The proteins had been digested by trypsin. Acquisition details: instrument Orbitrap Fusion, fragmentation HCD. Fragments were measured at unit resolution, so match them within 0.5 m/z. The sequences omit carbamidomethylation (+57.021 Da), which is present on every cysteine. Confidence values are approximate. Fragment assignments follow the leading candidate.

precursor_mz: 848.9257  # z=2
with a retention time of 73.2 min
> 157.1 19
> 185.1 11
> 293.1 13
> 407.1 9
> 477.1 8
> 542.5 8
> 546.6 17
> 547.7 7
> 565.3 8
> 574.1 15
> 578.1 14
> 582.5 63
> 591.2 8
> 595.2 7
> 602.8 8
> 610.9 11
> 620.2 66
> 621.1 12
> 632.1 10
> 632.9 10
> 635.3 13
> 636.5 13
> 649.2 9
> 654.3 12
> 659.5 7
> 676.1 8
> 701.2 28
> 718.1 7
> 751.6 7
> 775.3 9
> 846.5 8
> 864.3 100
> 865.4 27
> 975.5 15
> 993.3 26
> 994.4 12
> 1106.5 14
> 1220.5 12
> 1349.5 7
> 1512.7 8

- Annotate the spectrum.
  y6 (654.3) | y8 +PL (864.3) | y9 +E (993.3) | y10 +L (1106.5) | y11 +N (1220.5) | y11^2 (610.9) | y12 +E (1349.5) | y13 +Y (1512.7) | b2 +AI (185.1) | b4 +YE (477.1) | b5 +N (591.2) | y8-18 (846.5) | y9-18 (975.5) | b5-17 (574.1) | a2 (157.1) | y8+i (865.4) | y9+i (994.4)

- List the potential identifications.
  #1 AIYENLEPLGESYAK | 99%

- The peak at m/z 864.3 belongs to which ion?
  m/z 864.3 is y8: the last 8 residues (PLGESYAK), charge 1+.